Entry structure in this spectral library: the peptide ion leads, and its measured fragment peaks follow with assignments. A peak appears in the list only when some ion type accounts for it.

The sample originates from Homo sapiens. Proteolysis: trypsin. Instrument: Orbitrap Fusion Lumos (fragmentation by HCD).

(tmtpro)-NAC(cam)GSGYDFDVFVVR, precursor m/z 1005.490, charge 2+
[120.081, 81] immonium F
[136.076, 83] immonium Y
[175.119, 330] y1
[257.161, 75] y2-NH3
[305.214, 138] whole tag
[419.257, 417] b1
[462.299, 90] a2
[490.294, 139] b2
[520.324, 94] y4
[619.392, 1000] y5
[622.329, 72] a3
[650.325, 142] b3
[794.376, 132] b5
[851.398, 126] b6
[881.486, 520] y7
[882.489, 548] y7 isotope
[996.982, 158] prec-NH3++
[997.477, 289] prec-NH3++ isotope
[1129.488, 157] b8
[1216.594, 74] y10
[1217.602, 102] y10 isotope
[1360.650, 84] y12
[1391.580, 153] b10
Assignment confidence: 0.99

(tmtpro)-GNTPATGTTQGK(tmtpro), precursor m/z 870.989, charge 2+
[305.214, 189] whole tag
[362.235, 179] b1
[448.283, 82] a2
[451.319, 198] y1
[476.278, 468] b2
[508.341, 500] y2
[549.331, 387] a3
[577.326, 784] b3
[636.399, 222] y3
[717.420, 88] a5
[737.446, 289] y4
[745.415, 292] b5
[838.494, 140] y5
[846.462, 240] b6
[861.984, 279] prec-H2O++
[895.515, 440] y6
[903.483, 110] b7
[996.562, 372] y7
[1004.527, 217] b8
[1067.599, 106] y8
[1105.577, 130] b9
[1146.641, 83] y9-H2O
[1164.651, 1000] y9
[1233.636, 169] b10
[1265.699, 162] y10
Assignment confidence: 0.99